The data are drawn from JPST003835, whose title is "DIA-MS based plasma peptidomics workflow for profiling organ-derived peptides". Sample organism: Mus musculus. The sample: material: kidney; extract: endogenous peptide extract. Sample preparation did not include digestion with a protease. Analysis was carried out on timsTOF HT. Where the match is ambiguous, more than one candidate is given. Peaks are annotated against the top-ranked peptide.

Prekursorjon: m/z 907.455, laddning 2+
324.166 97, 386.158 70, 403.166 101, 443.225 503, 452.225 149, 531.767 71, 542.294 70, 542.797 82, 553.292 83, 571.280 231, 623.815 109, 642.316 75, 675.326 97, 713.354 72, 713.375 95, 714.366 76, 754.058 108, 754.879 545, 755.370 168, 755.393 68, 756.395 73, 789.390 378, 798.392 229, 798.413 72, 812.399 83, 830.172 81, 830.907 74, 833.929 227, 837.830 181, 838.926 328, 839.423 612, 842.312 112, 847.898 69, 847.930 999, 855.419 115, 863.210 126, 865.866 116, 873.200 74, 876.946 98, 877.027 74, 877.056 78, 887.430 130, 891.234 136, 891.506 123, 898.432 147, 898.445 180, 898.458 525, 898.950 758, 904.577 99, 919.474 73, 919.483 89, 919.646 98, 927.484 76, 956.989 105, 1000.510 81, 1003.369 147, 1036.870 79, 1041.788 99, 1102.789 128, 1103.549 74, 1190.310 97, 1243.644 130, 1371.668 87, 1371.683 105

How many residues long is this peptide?
A total of 17 residues.

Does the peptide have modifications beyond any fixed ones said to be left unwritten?
Yes: acetylation on the N-terminus.

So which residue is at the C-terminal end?
Threonine, T.

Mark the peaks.
443.225: y4, 571.280: y5 +Q, 642.316: y6 +A, 713.354: y7 +A, 927.484: y9 +IT, 542.294: y10^2 +R, 887.430: b8, 1000.510: b9 +I, 1243.644: b12 +TAA, 1371.683: b13 +Q, 754.879: b14^2 +H, 798.392: b15^2 +S, 847.930: b16^2 +V, 833.929: y16-18^2, 789.390: b15-18^2, 838.926: b16-18^2, 839.423: b16-17^2, 898.445: prec-18^2, 898.950: prec-17^2, 324.166: internal-HSV, 452.225: internal-QHSV, 542.797: y10^2+i

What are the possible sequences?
{"(+42.01)-SGQSLTDRITAAQHSVT": "confident"}

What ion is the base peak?
Peak m/z 847.930 -> b16^2: the first 16 residues (SGQSLTDRITAAQHSV), charge 2+.